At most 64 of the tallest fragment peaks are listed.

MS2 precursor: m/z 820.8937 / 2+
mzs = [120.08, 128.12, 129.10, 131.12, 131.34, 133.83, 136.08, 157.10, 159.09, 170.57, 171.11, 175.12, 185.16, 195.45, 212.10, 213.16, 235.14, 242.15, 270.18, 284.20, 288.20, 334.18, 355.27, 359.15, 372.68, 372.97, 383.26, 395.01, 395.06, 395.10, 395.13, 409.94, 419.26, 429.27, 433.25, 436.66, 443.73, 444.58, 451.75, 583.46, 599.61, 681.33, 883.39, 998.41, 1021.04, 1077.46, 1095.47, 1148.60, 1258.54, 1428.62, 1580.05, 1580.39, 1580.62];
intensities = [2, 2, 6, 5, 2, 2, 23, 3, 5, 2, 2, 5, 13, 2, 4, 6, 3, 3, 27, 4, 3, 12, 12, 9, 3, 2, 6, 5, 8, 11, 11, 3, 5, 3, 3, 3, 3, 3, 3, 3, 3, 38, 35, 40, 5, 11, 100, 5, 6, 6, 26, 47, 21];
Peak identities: 175.12 y1 | 681.33 y7 | 883.39 y9 | 998.41 y10 | 1095.47 y11 | 1258.54 y12 | 1428.62 y14 | 213.16 b2 | 270.18 b3 | 383.26 b4 | 1077.46 y11-18 | 185.16 a2 | 355.27 a4 | 171.11 internal IG | 284.20 internal IGL | 334.18 internal GLY | 120.08 Imm-F | 136.08 Imm-Y
Candidate: VIGLYPN[+0.9840]SDSGGAFSR (confident, 99%)
Modifications: deamidation on N7
Precursor error: -6.9 ppm
Intensity explained: 61%
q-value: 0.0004

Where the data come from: Sampled organism(s): Schistosoma mansoni. Recorded for this sample: material: esophageal fragment of adult worm; time: adult, 45 days after mouse infection. Cleavage enzyme: trypsin. For these measurements the instrument was Q Exactive HF.